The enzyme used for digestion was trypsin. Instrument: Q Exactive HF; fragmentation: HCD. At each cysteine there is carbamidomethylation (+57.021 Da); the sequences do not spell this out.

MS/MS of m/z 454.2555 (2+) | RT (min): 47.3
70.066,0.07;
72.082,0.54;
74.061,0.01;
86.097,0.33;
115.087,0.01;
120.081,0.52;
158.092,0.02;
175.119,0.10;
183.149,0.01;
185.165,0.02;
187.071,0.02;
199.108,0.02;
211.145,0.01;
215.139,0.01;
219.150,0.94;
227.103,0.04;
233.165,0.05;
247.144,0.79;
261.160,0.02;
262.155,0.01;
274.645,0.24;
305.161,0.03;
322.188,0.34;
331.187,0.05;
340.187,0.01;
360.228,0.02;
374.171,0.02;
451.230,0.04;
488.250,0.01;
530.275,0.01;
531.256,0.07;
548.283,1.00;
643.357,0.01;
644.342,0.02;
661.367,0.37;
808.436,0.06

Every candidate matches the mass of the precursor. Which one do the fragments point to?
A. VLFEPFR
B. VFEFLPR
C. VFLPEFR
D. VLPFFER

C fits best. The b and y ion matches total 6 for A, 5 for B, 10 for C and 3 for D.

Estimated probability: 0.99
Peak labels: 548.283 [y4], 219.150 [a2], 247.144 [b2], 72.082 [immonium V], 120.081 [immonium F], 661.367 [y5], 322.188 [y2], 86.097 [immonium L/I], 274.645 [y4 2+], 175.119 [y1], 531.256 [y4-NH3], 70.066 [immonium P], 808.436 [y6], 233.165 [int FL-CO], 331.187 [y5 2+], 227.103 [int PE], 451.230 [y3], 305.161 [y2-NH3], 360.228 [b3], 199.108 [int PE-CO], 261.160 [int FL], 374.171 [int PEF], 158.092 [y1-NH3], 644.342 [y5-NH3], 530.275 [y4-H2O], 183.149 [int LP-CO], 211.145 [int LP], 643.357 [y5-H2O], 340.187 [int LPE]